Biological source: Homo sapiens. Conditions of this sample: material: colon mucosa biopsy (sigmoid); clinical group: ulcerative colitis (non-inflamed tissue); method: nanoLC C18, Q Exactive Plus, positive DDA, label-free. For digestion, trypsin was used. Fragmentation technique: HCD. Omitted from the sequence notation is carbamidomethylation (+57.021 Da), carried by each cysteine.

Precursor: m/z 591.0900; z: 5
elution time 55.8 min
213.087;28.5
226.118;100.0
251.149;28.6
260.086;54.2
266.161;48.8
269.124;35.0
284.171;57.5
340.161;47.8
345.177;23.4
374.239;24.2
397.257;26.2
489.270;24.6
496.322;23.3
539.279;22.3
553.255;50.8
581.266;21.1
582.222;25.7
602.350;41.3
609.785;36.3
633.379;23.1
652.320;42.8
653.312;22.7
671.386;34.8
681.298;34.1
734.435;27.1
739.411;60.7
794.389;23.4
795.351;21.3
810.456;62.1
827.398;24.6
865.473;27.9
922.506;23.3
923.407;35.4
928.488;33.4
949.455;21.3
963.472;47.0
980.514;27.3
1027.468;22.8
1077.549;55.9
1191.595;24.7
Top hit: VPGNFHVSTHSATAQ(deam)PQNPDMTHVIHK, toss-up, 40%; else VPGNFHVSTHSATAQPQ(deam)NPDMTHVIHK, long shot, 25%; else VPGNFHVSTHSATAQPQNPDMTHVIHK as its M+1 isotope, long shot, 10%; else VPGN(deam)FHVSTHSATAQPQNPDMTHVIHK, long shot, 5%
Protein's organism: Homo sapiens
Observed mass: 2950.414 Da
Labelled peaks, assuming the first:
213.087;28.5 "?"
226.118;100.0 "?"
251.149;28.6 "?"
260.086;54.2 "?"
266.161;48.8 "y2-18"
269.124;35.0 "int PGN"
284.171;57.5 "y2"
340.161;47.8 "int PQN"
345.177;23.4 "?"
374.239;24.2 "?"
397.257;26.2 "y3"
489.270;24.6 "?"
496.322;23.3 "y4"
539.279;22.3 "y9^2"
553.255;50.8 "int PGNFH"
581.266;21.1 "?"
582.222;25.7 "?"
602.350;41.3 "?"
609.785;36.3 "?"
633.379;23.1 "y5"
652.320;42.8 "b6"
653.312;22.7 "?"
671.386;34.8 "?"
681.298;34.1 "int PDMTHV"
734.435;27.1 "y6"
739.411;60.7 "?"
794.389;23.4 "?"
795.351;21.3 "?"
810.456;62.1 "?"
827.398;24.6 "?"
865.473;27.9 "y7"
922.506;23.3 "?"
923.407;35.4 "?"
928.488;33.4 "?"
949.455;21.3 "?"
963.472;47.0 "y8-17"
980.514;27.3 "?"
1027.468;22.8 "?"
1077.549;55.9 "y9"
1191.595;24.7 "y10"